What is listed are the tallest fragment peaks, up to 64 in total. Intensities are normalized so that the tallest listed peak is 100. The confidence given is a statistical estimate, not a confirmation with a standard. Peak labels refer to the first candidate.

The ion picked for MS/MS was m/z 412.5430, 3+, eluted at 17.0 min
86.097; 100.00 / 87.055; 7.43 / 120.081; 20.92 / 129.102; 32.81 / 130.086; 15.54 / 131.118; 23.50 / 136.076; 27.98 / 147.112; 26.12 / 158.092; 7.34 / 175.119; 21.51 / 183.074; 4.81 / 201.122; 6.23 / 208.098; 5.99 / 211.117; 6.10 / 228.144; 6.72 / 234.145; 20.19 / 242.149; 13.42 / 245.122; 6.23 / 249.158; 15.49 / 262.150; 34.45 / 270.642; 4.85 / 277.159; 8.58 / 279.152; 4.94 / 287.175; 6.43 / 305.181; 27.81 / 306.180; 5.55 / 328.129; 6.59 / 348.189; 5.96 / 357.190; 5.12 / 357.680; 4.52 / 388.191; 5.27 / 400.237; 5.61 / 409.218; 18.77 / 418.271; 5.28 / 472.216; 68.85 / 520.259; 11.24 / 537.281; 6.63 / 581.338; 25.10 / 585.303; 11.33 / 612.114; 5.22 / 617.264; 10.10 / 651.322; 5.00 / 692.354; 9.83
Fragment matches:
mz,ion
86.097,immonium L/I
87.055,immonium N
120.081,immonium F
158.092,y1-NH3
175.119,y1
211.117,b2-NH3
228.144,b2
245.122,y2-NH3
262.150,y2
357.190,b3
409.218,y3
472.216,b4
520.259,y4-NH3
537.281,y4
585.303,b5
651.322,y5
Match: AREDINQFSR
Reliability: 99%
Mods: none; Elemental formula: C51H82N18O18; Precursor mass error: +1.4 ppm; Bond coverage: 8 of 9; Protein match: Oligoendopeptidase F, putative (SPD_1571, A0A0H2ZPT7); Measured neutral mass: 1234.607 Da; Order not fixed by the main ion series: A1-R2

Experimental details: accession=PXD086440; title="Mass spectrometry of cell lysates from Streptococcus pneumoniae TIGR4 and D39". The study's record names Streptococcus pneumoniae TIGR4 and Streptococcus pneumoniae D39. Sample details: strain: TIGR4; genotype: wild type; material: cell lysate; extract: size-exclusion fractions 4-5, >10 kDa, SDS-PAGE band. The enzyme used for digestion was trypsin. Instrument used: Q Exactive HF.